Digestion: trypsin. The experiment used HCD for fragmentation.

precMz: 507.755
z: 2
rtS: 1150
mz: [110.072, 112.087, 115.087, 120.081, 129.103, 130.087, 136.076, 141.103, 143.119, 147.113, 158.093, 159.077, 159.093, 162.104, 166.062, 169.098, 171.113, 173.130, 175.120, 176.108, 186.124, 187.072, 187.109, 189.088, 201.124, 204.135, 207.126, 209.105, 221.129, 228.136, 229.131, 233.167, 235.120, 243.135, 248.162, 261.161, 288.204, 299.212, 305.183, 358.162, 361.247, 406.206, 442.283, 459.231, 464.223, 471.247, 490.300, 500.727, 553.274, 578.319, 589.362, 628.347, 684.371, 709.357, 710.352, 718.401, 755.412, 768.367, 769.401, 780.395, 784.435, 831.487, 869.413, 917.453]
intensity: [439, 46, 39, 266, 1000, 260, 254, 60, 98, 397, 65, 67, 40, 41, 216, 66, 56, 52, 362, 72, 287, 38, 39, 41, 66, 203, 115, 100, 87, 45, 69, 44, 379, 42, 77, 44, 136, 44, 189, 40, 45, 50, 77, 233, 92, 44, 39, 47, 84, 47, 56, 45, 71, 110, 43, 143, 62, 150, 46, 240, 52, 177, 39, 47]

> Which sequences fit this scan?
{"PHAMSSVTGK": "secure"}

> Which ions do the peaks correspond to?
y1-H2O at 129.103, immonium H at 110.072, y1 at 147.113, b2 at 235.120, y2-H2O at 186.124, y1-NH3 at 130.087, y8 at 780.395, y9++ at 459.231, y2 at 204.135, y3 at 305.183, a2 at 207.126, y7 at 709.357, y6 at 578.319, y9 at 917.453, y2-NH3 at 187.109

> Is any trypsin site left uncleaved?
None.

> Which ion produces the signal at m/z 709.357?
m/z 709.357: y7, the last 7 residues (MSSVTGK), charge 1+.

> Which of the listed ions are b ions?
b2.